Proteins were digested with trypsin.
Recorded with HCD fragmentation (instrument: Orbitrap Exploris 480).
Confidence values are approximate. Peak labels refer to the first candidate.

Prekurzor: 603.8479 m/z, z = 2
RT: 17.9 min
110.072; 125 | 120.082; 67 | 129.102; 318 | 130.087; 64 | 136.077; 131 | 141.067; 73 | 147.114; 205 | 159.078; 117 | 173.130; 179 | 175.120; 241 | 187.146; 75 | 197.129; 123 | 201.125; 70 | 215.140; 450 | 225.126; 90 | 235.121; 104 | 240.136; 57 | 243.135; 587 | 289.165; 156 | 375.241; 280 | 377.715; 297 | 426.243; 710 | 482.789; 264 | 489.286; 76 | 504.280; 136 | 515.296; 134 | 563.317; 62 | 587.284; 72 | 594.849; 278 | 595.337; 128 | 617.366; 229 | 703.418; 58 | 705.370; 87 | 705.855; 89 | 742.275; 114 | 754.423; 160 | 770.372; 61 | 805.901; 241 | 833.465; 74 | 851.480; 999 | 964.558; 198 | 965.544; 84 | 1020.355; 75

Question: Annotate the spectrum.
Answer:
m/z 147.114: y1
m/z 504.280: y4
m/z 617.366: y5
m/z 754.423: y6
m/z 377.715: y6++
m/z 851.480: y7
m/z 426.243: y7++
m/z 964.558: y8
m/z 482.789: y8++
m/z 243.135: b2
m/z 703.418: b6
m/z 129.102: y1-H2O
m/z 130.087: y1-NH3
m/z 833.465: y7-H2O
m/z 225.126: b2-H2O
m/z 215.140: a2
m/z 594.849: precursor-H2O++
m/z 595.337: precursor-NH3++
m/z 235.121: PH internal
m/z 705.370: PHIQTQ internal
m/z 110.072: imm H

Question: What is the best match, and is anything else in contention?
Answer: EILPHIQTQK (0.99)

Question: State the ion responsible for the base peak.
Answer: m/z 851.480 = y7; the last 7 residues (PHIQTQK), charge 1+.

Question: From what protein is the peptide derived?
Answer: Pyridine nucleotide-disulfide oxidoreductase (C3Y92_19830, A0A4P6HQF6, Solidesulfovibrio carbinolicus), residues 462 to 471.

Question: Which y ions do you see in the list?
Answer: y1, y4, y5, y6, y7 and y8.